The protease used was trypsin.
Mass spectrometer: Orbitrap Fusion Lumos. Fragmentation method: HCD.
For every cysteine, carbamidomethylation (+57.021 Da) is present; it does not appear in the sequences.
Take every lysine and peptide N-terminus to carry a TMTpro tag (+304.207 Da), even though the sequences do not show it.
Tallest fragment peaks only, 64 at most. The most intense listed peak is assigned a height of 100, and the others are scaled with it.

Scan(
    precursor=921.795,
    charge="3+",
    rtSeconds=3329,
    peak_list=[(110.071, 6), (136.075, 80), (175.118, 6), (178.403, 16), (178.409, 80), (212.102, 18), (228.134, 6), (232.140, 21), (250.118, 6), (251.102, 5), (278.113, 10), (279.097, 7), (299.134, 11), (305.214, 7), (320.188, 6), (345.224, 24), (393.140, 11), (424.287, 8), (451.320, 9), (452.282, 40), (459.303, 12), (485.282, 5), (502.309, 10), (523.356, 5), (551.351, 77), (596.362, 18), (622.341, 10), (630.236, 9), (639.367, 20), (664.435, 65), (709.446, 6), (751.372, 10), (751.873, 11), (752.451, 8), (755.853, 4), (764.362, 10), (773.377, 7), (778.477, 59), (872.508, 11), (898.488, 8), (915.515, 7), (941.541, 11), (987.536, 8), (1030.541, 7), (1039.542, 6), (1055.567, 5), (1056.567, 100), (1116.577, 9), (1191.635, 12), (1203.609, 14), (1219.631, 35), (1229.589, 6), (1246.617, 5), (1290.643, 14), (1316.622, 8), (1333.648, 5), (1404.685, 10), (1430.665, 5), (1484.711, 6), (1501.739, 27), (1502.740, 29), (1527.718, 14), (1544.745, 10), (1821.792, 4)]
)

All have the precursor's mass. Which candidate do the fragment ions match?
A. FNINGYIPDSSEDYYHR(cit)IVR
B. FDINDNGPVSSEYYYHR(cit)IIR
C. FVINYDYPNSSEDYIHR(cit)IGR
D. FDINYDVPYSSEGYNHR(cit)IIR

Candidate C. Ion types: b and y; matched: 2 for A, 2 for B, 19 for C and 2 for D.

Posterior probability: 90%
Matched peaks: 175.118 (y1), 232.140 (y2), 345.224 (y3), 502.309 (y4), 639.367 (y5), 320.188 (y5²⁺), 752.451 (y6), 915.515 (y7), 1030.541 (y8), 1246.617 (y10), 1333.648 (y11), 1544.745 (y13), 452.282 (b1), 551.351 (b2), 664.435 (b3), 778.477 (b4), 941.541 (b5), 1056.567 (b6), 1219.631 (b7), 485.282 (y4-NH3), 622.341 (y5-NH3), 898.488 (y7-NH3), 1229.589 (y10-NH3), 1316.622 (y11-NH3), 1430.665 (y12-NH3), 1527.718 (y13-NH3), 764.362 (y13-NH3²⁺), 1039.542 (b6-NH3), 424.287 (a1), 523.356 (a2), 1191.635 (a7), 212.102 (internal PN), 228.134 (internal IN), 250.118 (internal NY-CO), 251.102 (internal YD-CO), 278.113 (internal NY), 279.097 (internal YD), 299.134 (internal PNS), 393.140 (internal NYD), 630.236 (internal PNSSED), 110.071 (immonium H), 136.075 (immonium Y), 305.214 (cleaved tag)